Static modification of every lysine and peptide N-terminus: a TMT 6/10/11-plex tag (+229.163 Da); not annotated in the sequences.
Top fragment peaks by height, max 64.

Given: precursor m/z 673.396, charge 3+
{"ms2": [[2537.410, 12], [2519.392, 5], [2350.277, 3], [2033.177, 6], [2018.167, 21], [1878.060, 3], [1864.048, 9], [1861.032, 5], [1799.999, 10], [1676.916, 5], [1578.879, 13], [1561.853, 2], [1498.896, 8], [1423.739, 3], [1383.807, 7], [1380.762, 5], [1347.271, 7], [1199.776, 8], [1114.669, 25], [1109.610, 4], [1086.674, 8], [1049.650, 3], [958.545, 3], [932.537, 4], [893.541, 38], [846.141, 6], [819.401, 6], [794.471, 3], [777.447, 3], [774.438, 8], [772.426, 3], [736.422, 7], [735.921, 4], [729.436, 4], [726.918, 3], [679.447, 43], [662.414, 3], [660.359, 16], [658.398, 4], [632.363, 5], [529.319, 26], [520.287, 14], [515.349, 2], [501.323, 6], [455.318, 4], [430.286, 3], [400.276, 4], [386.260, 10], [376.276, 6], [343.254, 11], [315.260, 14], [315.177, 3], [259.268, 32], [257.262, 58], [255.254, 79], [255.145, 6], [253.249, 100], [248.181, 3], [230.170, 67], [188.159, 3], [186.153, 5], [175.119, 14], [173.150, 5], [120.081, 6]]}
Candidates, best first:
  ISVEALKPSDTFPR (0.85)
Modifications: only the fixed ones; Monoisotopic mass: 2017.1614 Da; Matched intensity: 23%; Bond coverage: 7 of 13; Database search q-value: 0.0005; From protein: Glycine dehydrogenase (decarboxylating), mitochondrial (GDCSP, P26969); Taxon: Pisum sativum; Neutral mass: 2017.166 Da; Termini: one end was not made by the enzyme; Residues the ladder does not order: V3-E4, L6-K7, P8-D10, T11-P13
Interpreted peaks: 175.119 y1; 520.287 y4; 819.401 y7; 343.254 b1; 430.286 b2; 658.398 b4; 729.436 b5; 1199.776 b7; 1498.896 b10; 255.145 y2-NH3; 315.260 a1; 2018.167 parent; 120.081 Imm-F; 230.170 cleaved tag

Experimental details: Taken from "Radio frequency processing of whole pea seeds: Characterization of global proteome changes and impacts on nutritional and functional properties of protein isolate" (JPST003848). The sample is from Lathyrus oleraceus subsp. oleraceus. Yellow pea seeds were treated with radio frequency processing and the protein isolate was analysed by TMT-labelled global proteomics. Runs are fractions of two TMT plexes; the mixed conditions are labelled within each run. Sample details: material: seed protein isolate. Digestion was done with trypsin. Instrument used: Q Exactive.